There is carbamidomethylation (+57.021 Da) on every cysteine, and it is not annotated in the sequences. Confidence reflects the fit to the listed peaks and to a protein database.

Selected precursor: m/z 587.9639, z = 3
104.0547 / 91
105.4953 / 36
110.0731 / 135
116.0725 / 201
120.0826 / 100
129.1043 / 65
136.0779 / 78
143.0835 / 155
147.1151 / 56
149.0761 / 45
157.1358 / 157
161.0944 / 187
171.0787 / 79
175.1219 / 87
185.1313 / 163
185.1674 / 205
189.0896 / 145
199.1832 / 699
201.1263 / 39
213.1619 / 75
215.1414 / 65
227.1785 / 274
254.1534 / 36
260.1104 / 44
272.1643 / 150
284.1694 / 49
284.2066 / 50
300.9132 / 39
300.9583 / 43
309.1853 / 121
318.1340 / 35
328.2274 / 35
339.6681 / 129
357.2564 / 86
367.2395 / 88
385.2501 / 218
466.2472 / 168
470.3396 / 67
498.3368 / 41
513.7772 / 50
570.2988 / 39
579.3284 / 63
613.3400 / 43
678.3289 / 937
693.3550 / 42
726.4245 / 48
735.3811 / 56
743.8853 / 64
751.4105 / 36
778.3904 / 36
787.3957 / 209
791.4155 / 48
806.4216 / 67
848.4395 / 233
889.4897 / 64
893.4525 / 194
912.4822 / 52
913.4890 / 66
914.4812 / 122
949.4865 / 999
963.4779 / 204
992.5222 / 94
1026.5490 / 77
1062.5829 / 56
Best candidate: STSTEMVHYLSELHK (99%)
Modifications: none | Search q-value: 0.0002 | Precursor neutral mass: 1760.870 Da | Order taken from the database: S1-T2, E5-V7, S11-H14
Annotated peaks:
m/z 104.0547: imm(M)
m/z 110.0731: imm(H)
m/z 129.1043: y_1-H2O
m/z 136.0779: imm(Y)
m/z 147.1151: y_1
m/z 161.0944: a_2
m/z 171.0787: b_2-H2O
m/z 189.0896: b_2
m/z 513.7772: y_8(2+)
m/z 613.3400: y_5
m/z 693.3550: y_11(2+)
m/z 726.4245: y_6
m/z 743.8853: y_12(2+)
m/z 778.3904: y_13-H2O(2+)
m/z 787.3957: y_13(2+)
m/z 889.4897: y_7
m/z 1026.5490: y_8
Looks chimeric with: ALVSATEMLNK/2 at m/z 588.83, with b_2 185.1313, y_6 735.3811, y_7 806.4216, y_8 893.4525, y_9 992.5222

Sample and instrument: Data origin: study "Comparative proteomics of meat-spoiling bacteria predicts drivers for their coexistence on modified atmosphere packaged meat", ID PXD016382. Proteins were subjected to digestion with trypsin. MS2 spectra: HCD, acquired on Q Exactive HF-X.